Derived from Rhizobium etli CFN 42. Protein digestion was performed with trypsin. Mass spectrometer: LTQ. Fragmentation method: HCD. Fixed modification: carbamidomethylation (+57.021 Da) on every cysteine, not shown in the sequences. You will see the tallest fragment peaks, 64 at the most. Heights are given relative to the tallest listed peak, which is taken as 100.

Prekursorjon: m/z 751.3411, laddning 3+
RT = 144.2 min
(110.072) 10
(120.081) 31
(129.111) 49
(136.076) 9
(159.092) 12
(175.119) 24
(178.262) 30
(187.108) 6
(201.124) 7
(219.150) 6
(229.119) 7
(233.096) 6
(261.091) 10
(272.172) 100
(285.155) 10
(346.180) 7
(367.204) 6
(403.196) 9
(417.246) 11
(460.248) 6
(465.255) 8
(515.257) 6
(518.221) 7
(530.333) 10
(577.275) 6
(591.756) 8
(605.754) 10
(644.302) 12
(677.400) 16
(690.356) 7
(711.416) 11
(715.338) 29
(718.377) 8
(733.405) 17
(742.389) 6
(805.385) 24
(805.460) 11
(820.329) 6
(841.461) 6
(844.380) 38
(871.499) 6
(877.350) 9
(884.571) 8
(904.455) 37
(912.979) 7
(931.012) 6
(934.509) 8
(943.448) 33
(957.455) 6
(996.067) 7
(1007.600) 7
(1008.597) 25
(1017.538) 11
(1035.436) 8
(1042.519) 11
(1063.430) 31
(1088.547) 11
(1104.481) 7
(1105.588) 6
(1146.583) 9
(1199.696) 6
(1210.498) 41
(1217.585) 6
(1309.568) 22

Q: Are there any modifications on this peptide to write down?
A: The answer is no.

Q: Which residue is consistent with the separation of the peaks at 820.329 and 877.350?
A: The gap is 57.021, which matches glycine (G), residue mass 57.021.

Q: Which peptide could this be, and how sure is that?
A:
1) FADHGYEGWFVVEAEQDPR (almost certain, 99%)

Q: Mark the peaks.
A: {"imm H": 110.07, "imm F": 120.08, "imm Y": 136.08, "imm W": 159.09, "y(1)": 175.12, "int(VE-CO)": 201.12, "int(VE)": 229.12, "y(2)": 272.17, "y(4)": 515.26, "b(10)^2": 605.75, "y(5)": 644.30, "y(6)": 715.34, "b(7)": 820.33, "y(7)": 844.38, "b(8)": 877.35, "y(8)": 943.45, "a(9)": 1035.44, "y(9)": 1042.52, "b(9)": 1063.43, "b(10)": 1210.50, "b(11)": 1309.57}